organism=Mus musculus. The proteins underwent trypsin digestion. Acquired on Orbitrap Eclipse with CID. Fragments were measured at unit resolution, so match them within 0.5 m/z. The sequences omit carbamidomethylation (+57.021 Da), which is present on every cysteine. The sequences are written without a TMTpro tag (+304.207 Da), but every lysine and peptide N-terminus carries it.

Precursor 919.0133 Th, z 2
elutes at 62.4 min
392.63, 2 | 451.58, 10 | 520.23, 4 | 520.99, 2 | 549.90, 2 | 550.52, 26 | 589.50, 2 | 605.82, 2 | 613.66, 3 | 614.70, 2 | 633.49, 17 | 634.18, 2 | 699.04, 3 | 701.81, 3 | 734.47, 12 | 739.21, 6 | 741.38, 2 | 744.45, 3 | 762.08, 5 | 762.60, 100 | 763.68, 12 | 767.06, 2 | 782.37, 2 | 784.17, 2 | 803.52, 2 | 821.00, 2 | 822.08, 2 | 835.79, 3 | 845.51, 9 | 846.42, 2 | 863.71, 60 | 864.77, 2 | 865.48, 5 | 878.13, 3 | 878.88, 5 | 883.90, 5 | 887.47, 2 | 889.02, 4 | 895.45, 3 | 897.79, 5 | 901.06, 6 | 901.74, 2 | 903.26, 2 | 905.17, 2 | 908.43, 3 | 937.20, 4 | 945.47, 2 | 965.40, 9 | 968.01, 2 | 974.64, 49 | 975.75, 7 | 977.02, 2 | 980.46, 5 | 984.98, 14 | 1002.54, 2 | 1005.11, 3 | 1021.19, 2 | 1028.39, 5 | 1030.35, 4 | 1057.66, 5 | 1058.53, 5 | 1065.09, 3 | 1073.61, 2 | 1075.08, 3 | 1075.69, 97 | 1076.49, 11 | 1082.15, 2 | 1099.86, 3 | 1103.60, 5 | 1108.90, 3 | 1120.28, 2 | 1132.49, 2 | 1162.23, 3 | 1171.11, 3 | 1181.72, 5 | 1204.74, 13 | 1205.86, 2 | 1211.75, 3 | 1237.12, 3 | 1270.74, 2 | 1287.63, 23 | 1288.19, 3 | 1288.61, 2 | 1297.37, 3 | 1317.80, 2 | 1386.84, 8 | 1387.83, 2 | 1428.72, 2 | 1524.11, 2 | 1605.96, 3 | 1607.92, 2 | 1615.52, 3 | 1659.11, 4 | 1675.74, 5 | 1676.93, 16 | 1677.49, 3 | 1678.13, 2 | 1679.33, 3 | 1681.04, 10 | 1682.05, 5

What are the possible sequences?
  SQITEPDPDVK, 0.99

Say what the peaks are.
- y1, 451.58
- y2, 550.52
- b3, 633.49
- b4, 734.47
- y4, 762.60
- y4 M+1, 763.68
- b5-18, 845.51
- b5-18 M+1, 846.42
- b5, 863.71
- b5 M+1, 864.77
- y6, 974.64
- y6 M+1, 975.75
- b7-18, 1057.66
- b7, 1075.69
- y8, 1204.74
- y8 M+1, 1205.86
- b9-17, 1270.74
- b9, 1287.63
- y9, 1317.80
- b10, 1386.84
- b10 M+1, 1387.83